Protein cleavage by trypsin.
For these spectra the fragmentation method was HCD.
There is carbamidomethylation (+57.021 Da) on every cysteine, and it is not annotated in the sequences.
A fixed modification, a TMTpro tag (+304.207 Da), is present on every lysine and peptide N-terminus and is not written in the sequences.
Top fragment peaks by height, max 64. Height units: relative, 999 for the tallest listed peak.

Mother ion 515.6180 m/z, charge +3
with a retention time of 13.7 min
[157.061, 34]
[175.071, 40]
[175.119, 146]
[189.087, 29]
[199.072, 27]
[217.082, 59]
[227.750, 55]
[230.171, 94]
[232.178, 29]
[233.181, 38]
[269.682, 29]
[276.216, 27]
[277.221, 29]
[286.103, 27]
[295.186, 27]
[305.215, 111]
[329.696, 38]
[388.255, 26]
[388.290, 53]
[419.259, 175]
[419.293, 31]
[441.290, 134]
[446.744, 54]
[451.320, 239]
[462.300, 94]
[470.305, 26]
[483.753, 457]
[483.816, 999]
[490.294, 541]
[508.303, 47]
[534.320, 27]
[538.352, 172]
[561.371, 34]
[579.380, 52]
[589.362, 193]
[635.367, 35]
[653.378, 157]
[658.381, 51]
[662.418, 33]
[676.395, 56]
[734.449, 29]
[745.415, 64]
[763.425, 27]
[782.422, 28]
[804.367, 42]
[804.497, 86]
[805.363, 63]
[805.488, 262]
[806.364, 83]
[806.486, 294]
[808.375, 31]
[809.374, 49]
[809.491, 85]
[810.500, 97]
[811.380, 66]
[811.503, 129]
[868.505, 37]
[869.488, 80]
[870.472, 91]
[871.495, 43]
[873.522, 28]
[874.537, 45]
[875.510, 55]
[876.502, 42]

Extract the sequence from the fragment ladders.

The precursor appears at m/z 515.6180 with charge 3+; its neutral mass is 1543.832 Da.

The y series is read from the C-terminus and starts from water plus a proton (19.018):
y1 451.320: +432.302 = K(+304.21)
y2 538.352: +87.032 = S
y3 653.378: +115.026 = D
y4 782.422: +129.044 = E
MH+ minus the last y ion: 762.42 = a gap, left open

Series: b; read from: N-terminus; start: a proton (1.007):
b1 419.259: +418.252 = N with the terminal +304.21
b2 490.294: +71.035 = A
b3 589.362: +99.068 = V
b4 676.395: +87.033 = S
b5 763.425: +87.030 = S

Match = NAVSSEDSK, mass (calc.) = 1543.834 Da.

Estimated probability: 0.99
Peak annotations:
y1: 451.320
y2: 538.352
y2^2+: 269.682
y3: 653.378
y4: 782.422
b1: 419.259
b2: 490.294
b3: 589.362
b4: 676.395
b5: 763.425
y3-18: 635.367
b4-18: 658.381
b5-18: 745.415
a2: 462.300
a3: 561.371
whole tag: 305.215